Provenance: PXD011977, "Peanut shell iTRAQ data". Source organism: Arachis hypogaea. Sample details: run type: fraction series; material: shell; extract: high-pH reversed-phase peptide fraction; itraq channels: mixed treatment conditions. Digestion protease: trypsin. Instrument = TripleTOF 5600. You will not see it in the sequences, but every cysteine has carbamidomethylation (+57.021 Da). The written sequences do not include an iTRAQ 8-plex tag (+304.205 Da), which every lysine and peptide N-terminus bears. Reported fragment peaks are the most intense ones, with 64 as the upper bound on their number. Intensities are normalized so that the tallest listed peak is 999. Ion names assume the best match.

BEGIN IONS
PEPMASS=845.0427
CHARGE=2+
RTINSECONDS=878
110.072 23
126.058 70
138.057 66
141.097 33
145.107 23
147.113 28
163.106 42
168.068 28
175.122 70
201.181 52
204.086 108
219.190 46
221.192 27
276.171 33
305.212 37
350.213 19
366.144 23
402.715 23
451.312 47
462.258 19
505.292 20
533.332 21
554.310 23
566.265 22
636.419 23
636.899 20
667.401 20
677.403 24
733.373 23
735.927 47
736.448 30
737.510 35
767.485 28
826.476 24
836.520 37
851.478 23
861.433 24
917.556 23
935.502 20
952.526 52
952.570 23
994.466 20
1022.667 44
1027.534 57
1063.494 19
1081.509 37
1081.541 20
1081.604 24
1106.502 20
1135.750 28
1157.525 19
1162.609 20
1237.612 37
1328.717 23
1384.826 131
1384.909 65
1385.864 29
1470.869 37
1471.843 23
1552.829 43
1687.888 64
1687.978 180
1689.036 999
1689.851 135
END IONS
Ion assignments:
110.072  Imm-H
175.122  y1
305.212  intact tag
554.310  y4
636.899  b5^2
667.401  y5
737.510  b1
836.520  precursor-NH3^2
935.502  y7-NH3
952.526  y7
1022.667  b3
1135.750  b4
1385.864  b6
Possible identities:
#1 KWVIHIER 90%
Mods: only the fixed ones; Monoisotopic mass: 1688.0347 Da; Intensity explained: 13%; Backbone bonds with an ion: 6 of 7; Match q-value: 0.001; Neutral mass: 1688.071 Da; Stretches of unproven order: W2-V3